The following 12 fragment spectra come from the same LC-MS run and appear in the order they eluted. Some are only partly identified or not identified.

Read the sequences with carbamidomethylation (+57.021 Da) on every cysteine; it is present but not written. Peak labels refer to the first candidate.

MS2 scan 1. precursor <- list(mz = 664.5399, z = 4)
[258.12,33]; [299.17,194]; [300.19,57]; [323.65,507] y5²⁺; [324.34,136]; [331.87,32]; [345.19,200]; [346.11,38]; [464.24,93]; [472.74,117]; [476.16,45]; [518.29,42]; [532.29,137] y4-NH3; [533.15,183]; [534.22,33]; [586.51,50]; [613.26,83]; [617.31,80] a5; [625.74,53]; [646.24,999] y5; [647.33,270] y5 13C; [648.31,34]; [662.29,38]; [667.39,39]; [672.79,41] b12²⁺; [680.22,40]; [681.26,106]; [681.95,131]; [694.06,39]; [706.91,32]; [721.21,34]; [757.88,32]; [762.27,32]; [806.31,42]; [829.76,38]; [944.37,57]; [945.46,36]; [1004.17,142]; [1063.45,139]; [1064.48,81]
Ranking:
1. CPINCLLGDFGPWSDCDPCIEK isolated at M+2 (prob. 60%)
Precursor neutral mass: 2654.130 Da (M+2 peak)

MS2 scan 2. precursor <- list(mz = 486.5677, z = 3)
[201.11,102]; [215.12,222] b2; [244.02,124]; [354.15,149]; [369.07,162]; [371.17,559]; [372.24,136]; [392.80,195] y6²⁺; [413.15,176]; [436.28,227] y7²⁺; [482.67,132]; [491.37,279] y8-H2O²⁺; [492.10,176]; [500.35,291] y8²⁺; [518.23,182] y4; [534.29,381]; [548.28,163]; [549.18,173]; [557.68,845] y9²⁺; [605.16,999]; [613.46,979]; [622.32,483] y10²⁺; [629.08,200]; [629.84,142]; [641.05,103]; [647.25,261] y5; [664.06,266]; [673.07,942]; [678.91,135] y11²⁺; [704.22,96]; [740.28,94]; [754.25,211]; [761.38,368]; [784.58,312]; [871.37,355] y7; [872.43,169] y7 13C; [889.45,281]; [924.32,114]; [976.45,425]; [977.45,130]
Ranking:
1. TLEN[Deamidated]QSHETLER (prob. 85%)
2. TLENQ[Deamidated]SHETLER (prob. 10%)
Monoisotopic mass: 1456.6794 Da; Precursor neutral mass: 1456.681 Da; Residues the ladder does not order: T9-R12

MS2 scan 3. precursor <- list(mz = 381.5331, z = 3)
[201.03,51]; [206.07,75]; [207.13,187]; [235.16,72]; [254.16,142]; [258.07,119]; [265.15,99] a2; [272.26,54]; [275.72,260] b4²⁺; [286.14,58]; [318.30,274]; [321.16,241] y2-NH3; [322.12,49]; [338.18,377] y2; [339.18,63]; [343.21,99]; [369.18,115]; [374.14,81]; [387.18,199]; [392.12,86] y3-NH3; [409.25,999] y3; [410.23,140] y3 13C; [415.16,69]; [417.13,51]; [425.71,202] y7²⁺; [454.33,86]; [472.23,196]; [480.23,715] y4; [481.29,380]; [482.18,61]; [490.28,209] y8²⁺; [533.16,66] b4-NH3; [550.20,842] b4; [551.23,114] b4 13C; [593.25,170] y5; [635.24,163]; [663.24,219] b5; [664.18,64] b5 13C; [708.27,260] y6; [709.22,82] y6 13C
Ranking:
1. YEK[Methyl]DIAAYR (prob. 85%)
Monoisotopic mass: 1141.5768 Da; Precursor neutral mass: 1141.577 Da; Residues the ladder does not order: Y8-R9

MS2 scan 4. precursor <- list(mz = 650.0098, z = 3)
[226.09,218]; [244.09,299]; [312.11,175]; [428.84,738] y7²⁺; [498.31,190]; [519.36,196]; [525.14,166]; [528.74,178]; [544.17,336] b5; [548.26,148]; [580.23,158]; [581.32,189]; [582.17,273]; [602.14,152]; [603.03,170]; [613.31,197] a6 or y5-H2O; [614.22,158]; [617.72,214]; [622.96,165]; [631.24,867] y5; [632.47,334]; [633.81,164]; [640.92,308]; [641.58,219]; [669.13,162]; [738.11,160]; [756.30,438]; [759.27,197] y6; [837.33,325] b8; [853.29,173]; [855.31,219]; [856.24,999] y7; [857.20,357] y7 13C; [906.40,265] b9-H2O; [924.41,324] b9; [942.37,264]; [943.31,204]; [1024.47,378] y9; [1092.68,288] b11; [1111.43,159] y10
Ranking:
1. AK[Methyl]TQTPPVSPAPQPTEER (prob. 35%)
Precursor neutral mass: 1947.008 Da

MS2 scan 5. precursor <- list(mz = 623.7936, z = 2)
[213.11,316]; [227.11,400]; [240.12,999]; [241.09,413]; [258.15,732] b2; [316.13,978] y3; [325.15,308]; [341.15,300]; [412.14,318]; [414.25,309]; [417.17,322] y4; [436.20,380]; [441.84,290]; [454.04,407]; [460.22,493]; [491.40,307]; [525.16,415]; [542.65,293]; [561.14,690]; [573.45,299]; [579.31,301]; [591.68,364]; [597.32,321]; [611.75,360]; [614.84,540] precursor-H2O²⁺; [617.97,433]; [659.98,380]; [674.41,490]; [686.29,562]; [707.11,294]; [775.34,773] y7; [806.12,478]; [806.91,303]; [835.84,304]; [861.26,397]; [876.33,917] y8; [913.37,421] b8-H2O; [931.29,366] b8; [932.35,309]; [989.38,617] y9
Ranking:
1. EQLTN[Deamidated]DKTPEA (prob. 98%)
Monoisotopic mass: 1245.5725 Da; Precursor neutral mass: 1245.573 Da; Residues the ladder does not order: E1-Q2, N5-K7, P9-A11

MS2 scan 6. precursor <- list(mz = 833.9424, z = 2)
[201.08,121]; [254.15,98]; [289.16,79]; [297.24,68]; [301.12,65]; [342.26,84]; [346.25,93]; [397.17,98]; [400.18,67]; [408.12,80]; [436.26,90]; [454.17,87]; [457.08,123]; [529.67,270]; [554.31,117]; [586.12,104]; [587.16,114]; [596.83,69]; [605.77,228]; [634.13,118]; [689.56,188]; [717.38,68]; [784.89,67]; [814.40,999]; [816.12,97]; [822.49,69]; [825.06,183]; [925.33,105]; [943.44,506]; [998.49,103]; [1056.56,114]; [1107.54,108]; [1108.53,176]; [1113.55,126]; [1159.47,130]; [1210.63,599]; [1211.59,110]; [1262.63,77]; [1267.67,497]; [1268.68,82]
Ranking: no confident match
Precursor neutral mass: 1665.870 Da

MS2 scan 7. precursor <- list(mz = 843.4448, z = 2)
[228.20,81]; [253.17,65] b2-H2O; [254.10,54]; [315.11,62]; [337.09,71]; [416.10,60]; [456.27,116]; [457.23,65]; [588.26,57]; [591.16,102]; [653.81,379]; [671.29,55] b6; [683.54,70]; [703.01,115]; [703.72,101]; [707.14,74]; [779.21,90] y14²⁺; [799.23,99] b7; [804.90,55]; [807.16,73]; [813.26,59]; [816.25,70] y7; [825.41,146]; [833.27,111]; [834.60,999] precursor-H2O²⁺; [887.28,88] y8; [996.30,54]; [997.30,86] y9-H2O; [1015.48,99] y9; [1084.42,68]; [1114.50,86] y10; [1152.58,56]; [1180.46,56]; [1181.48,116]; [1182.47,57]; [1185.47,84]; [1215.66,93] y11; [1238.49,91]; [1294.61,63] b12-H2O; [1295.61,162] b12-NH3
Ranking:
1. QK[Methyl]AETVQAALEEAQR (prob. 40%)
Precursor neutral mass: 1684.875 Da

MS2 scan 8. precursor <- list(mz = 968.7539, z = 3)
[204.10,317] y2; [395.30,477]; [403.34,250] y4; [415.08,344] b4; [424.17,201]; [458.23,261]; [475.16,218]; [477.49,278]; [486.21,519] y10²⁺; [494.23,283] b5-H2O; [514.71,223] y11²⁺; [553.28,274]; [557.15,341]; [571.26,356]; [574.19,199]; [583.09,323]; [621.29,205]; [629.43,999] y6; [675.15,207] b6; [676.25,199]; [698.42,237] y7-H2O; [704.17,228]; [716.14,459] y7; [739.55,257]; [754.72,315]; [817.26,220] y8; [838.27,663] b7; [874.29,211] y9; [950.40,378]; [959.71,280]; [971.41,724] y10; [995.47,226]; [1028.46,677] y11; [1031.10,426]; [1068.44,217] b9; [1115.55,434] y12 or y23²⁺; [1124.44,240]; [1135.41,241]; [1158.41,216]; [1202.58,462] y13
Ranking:
1. LGEDPYYTEN[Deamidated]GGGQGYSSGPGTSPEAQGK (prob. 80%)
2. LGEDPYYTENGGGQ[Deamidated]GYSSGPGTSPEAQGK (prob. 5%)
Precursor neutral mass: 2903.240 Da

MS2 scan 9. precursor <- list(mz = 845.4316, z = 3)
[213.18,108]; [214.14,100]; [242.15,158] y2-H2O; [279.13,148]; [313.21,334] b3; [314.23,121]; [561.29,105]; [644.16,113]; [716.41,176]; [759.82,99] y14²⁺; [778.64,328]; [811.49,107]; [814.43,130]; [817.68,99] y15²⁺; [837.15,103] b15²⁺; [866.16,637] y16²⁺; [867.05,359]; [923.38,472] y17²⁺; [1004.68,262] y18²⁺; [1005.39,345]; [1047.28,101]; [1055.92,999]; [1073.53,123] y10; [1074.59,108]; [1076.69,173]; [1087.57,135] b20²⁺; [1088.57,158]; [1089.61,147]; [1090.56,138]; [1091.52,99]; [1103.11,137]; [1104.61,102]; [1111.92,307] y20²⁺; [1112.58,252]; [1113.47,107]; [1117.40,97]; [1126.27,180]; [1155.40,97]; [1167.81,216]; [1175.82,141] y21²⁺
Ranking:
1. AIQLTYNPDESSK[Methyl]PNMIDAATLK (prob. 25%)
Precursor neutral mass: 2533.273 Da

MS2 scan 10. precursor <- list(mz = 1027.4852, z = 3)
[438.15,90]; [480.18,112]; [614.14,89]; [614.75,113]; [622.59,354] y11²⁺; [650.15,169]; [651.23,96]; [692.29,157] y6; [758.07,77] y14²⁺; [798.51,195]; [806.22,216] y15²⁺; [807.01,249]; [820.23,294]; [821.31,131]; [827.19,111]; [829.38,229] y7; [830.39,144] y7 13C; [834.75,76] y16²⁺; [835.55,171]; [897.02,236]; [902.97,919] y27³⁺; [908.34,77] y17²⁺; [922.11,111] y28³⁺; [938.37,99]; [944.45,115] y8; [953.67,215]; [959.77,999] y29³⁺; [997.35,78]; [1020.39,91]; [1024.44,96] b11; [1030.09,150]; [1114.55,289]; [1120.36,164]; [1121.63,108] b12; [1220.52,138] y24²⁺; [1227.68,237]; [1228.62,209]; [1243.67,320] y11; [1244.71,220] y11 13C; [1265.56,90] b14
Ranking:
1. GFP[Oxidation]GPP[Oxidation]GPDGLPGSM[Oxidation]GPP[Oxidation]GTP[Oxidation]SVDHGFLVTR (prob. 30%)
Precursor neutral mass: 3079.434 Da

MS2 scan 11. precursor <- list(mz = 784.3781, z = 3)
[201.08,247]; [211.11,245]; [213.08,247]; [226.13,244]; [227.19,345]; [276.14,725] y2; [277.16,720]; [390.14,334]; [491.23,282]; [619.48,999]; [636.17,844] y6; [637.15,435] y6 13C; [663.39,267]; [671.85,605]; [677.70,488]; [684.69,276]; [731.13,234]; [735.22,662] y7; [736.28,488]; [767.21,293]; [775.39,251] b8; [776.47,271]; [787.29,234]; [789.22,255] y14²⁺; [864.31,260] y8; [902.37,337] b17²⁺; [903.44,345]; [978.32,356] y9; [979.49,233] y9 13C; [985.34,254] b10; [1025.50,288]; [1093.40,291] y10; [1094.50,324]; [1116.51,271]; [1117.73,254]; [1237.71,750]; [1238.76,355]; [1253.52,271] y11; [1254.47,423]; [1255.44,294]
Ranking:
1. VVISGFGDPLICDNQ[Deamidated]VSTGDTR (prob. 50%)
2. VVISGFGDPLICDN[Deamidated]QVSTGDTR (prob. 30%)
Precursor neutral mass: 2350.112 Da

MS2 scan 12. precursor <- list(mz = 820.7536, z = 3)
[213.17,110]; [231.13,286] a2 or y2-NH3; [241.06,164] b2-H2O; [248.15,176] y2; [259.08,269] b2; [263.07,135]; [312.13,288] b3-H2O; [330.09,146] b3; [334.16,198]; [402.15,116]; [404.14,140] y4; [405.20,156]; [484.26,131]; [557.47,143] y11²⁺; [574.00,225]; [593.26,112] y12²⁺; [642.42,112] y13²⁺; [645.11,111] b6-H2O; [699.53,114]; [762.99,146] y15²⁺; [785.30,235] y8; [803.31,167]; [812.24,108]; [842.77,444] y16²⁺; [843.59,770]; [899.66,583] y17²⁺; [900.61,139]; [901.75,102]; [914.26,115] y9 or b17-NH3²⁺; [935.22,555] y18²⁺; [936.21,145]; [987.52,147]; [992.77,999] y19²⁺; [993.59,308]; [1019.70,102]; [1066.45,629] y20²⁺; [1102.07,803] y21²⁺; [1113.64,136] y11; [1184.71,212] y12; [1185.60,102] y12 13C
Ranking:
1. EEAFDAICQLVAGK[Methyl]EPANVGVTK (prob. 80%)
2. EEAFDAICQLVAGKE[Methyl]PANVGVTK (prob. 5%)
Precursor neutral mass: 2459.239 Da

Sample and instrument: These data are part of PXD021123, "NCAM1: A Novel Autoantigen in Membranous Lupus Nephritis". Derived from Homo sapiens. Proteins were subjected to digestion with trypsin. Which instrument and fragmentation? Orbitrap Fusion Lumos and HCD. Fragment tolerance: 0.5 m/z.